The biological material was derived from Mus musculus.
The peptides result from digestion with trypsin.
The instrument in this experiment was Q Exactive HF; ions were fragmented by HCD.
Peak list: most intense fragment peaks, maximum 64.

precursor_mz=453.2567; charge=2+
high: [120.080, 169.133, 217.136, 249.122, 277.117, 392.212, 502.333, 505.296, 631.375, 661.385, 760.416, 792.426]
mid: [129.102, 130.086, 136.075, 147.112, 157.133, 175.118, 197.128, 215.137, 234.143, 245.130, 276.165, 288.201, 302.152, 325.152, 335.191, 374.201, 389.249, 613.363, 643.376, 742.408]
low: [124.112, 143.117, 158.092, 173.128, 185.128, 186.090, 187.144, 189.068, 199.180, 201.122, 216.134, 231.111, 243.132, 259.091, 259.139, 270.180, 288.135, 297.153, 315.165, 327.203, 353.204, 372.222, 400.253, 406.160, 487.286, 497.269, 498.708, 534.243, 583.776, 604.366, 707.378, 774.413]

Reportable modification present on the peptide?
No, none.

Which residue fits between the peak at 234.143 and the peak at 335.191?
Gap: 101.048 | Match: threonine (T) | Residue mass: 101.048

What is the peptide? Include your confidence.
1) LMGVLGTSK	very strong

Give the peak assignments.
147.11 [y1] | 234.14 [y2] | 335.19 [y3] | 392.21 [y4] | 505.30 [y5] | 604.37 [y6] | 661.39 [y7] | 792.43 [y8] | 245.13 [b2] | 302.15 [b3] | 129.10 [y1-H2O] | 130.09 [y1-NH3] | 216.13 [y2-H2O] | 374.20 [y4-H2O] | 487.29 [y5-H2O] | 643.38 [y7-H2O] | 774.41 [y8-H2O] | 217.14 [a2] | 270.18 [int GVL] | 288.14 [int MGV] | 327.20 [int GVLG]

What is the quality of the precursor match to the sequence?
With a calculated m/z of 453.2599, the error comes to -7.0 ppm.

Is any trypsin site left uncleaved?
Count: 0.

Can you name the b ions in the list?
b2 and b3.